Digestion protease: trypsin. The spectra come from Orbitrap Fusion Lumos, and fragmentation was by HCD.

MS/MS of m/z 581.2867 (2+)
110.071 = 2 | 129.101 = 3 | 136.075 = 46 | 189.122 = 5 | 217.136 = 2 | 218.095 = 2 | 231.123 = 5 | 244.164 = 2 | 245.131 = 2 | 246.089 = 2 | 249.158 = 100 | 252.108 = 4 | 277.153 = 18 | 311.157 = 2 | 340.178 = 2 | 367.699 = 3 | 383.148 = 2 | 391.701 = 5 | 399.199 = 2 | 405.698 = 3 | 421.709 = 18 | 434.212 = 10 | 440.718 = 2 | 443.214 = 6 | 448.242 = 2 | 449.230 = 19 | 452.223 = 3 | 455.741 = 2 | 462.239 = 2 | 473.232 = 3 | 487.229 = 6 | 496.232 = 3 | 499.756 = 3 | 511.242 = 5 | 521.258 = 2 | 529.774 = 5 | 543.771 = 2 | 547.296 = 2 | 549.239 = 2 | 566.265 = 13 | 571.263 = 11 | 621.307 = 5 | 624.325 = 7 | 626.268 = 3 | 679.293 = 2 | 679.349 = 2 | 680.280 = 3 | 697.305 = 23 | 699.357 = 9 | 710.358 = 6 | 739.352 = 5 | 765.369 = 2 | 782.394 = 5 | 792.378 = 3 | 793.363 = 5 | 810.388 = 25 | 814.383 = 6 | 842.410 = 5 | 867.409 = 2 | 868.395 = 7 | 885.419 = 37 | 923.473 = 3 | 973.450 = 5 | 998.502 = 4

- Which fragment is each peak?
  y2 +LG at 189.122 | y5 +HNM at 571.263 | y6 +K at 699.357 | y7 +D at 814.383 | y8 +A at 885.419 | y8²⁺ at 443.214 | y9 +I at 998.502 | y9²⁺ at 499.756 | b2 +YI at 277.153 | b7 at 842.410 | b7²⁺ at 421.709 | b8 +M at 973.450 | b8²⁺ at 487.229 | b9²⁺ +L at 543.771 | y8-H2O at 867.409 | y8-NH3 at 868.395 | b6-H2O at 710.358 | a2 at 249.158 | int(ML-CO) at 217.136 | int(NM-CO) at 218.095 | int(ML) at 245.131 | int(NM) at 246.089 | int(HN) at 252.108 | int(HNM) at 383.148 | int(ADKH) at 452.223 | int(HNML) at 496.232 | int(KHNM) at 511.242 | imm. H at 110.071 | imm. Y at 136.075

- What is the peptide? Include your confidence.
  YIADKHNMLG
Certainty: confident

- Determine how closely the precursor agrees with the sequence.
  Calculated m/z: 581.2897; error: -5.1 ppm.

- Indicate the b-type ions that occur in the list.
  b2, b7, b8 and b9.